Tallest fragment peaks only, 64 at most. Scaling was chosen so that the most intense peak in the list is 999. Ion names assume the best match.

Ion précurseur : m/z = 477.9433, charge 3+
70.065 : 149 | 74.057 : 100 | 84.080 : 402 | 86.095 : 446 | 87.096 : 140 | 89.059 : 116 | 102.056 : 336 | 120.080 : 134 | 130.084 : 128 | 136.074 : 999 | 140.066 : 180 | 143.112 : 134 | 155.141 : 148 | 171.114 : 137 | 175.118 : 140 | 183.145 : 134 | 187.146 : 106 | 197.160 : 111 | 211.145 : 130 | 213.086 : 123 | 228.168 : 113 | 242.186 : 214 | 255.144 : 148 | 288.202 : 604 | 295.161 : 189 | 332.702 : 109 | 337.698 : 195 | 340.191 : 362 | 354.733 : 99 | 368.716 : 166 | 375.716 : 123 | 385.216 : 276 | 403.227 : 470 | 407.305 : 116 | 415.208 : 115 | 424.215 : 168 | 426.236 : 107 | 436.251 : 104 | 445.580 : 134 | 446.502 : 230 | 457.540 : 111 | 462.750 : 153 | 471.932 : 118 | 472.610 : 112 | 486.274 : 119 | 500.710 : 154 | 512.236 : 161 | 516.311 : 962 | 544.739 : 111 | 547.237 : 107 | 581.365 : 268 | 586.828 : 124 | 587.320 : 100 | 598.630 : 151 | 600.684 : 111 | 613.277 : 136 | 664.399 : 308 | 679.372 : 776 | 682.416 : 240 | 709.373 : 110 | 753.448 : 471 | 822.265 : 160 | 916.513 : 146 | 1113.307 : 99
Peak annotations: 175.118 -> y1, 288.202 -> y2, 403.227 -> y3, 516.311 -> y4, 679.372 -> y5, 340.191 -> y5^2, 375.716 -> y6^2, 426.236 -> y7^2, 242.186 -> b2, 581.365 -> b5, 682.416 -> b6, 753.448 -> b7, 916.513 -> b8, 385.216 -> y3-H2O, 586.828 -> y10-H2O^2, 664.399 -> b6-H2O, 332.702 -> b6-H2O^2, 368.716 -> b7-NH3^2, 211.145 -> internal LP, 70.065 -> imm(P), 84.080 -> imm(K-NH3), 86.095 -> imm(L/I), 102.056 -> imm(E), 136.074 -> imm(Y)
Putative peptide: KLPLETAYLDIR
Posterior probability: 0.99
Mods: none
Molecular formula: C66H110N16O19
Error: -3.7 ppm
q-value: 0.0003
Protein match: Methylthioribose-1-phosphate isomerase (L484_027414, W9QSI1)
Location: 26-37
Stretches of unproven order: K1-L2, P3-E5

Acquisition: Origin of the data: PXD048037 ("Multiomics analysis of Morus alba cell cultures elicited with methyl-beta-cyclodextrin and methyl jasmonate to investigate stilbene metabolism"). Sample source (organism): Morus alba. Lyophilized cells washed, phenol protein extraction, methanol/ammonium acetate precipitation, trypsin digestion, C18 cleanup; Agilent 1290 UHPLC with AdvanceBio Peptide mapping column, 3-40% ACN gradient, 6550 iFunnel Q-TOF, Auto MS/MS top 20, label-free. Conditions of this sample: material: suspension culture cells; extract: total protein, phenol extraction, tryptic digest. Protein digestion was performed with trypsin. The spectra come from 6550 iFunnel Q-TOF LC/MS, and fragmentation was by CID.